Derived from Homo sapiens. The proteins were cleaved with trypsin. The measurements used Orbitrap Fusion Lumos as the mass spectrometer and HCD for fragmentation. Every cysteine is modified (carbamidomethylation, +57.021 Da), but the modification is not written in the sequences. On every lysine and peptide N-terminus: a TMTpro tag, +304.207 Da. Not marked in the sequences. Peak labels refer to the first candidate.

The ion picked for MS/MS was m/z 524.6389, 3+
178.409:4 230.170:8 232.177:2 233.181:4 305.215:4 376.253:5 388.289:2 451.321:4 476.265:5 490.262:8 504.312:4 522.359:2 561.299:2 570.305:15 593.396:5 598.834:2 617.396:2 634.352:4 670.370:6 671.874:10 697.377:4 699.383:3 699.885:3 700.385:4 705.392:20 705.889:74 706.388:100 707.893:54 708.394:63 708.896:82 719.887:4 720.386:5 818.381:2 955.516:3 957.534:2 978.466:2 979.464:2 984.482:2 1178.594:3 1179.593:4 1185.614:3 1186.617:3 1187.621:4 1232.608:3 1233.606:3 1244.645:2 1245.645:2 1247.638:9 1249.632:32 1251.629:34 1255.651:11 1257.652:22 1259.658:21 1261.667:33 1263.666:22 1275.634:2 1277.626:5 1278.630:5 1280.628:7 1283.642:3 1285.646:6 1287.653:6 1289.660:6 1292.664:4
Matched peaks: 305.215 [cleaved tag], 376.253 [b(1)+], 451.321 [y(1)+], 504.312 [b(2)+], 522.359 [y(2)+], 593.396 [y(3)+], 598.834 [y(9)++], 617.396 [b(3)+], 955.516 [y(7)+]
Proposed sequence: AQLGGPEAAK and a sodium ion in place of a proton (+21.982 Da), position not fixed by the fragments (0.40); or something unlisted (0.60)